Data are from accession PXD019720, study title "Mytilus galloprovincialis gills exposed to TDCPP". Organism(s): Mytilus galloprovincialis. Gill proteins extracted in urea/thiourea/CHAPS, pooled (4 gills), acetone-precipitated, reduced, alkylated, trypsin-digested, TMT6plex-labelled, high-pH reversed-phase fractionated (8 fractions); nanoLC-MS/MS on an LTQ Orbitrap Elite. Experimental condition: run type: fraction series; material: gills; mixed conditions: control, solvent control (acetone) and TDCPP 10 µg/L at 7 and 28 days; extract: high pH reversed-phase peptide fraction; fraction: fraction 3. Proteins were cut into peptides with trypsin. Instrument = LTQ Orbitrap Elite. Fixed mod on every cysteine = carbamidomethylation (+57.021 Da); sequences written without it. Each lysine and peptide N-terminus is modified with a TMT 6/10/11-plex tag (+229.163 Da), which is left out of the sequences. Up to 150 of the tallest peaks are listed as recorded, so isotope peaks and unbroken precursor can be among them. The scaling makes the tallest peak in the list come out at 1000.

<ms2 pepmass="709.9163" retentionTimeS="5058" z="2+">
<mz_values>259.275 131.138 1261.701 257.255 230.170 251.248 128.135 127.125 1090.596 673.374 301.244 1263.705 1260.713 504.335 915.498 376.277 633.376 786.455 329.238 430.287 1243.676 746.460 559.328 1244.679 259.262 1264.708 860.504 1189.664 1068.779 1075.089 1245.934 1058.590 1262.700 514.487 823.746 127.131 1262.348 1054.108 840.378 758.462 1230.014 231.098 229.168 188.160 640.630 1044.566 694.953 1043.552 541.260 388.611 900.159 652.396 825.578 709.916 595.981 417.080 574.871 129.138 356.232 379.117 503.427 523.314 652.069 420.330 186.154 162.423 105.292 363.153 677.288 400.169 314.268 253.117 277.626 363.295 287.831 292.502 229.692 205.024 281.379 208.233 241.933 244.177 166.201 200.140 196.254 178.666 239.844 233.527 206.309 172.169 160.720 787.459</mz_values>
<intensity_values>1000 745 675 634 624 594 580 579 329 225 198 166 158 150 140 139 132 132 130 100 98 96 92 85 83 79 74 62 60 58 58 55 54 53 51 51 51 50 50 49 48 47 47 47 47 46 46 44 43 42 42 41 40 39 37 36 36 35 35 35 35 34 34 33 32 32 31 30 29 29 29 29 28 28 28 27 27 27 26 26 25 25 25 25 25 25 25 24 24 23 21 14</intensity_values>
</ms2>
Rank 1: VTENLEQK
Probability: 99%
Alternative assignments: none in contention
Mods: only the fixed ones; Elemental formula: C56[13C]8H109N13[15N]2O20; Theoretical neutral mass: 1417.8182 Da; Bond coverage: 7 of 7; From protein: Importin subunit alpha (MGAL_10B051708, A0A8B6E1F6); Location: 4-11; Organism: Mytilus galloprovincialis; Measured neutral mass: 1417.818 Da; Stretches of unproven order: none
Fragment ions: 376.277 is y1, 504.335 is y2, 633.376 is y3, 746.460 is y4, 860.504 is y5, 1090.596 is y7, 329.238 is b1, 430.287 is b2, 559.328 is b3, 673.374 is b4, 786.455 is b5, 915.498 is b6, 1043.552 is b7, 301.244 is a1, 758.462 is a5, 709.916 is precursor^2, 230.170 is cleaved tag, 127.125 is reporter, 127.131 is reporter, 128.135 is reporter, 129.138 is reporter, 131.138 is reporter, 787.459 is b5+i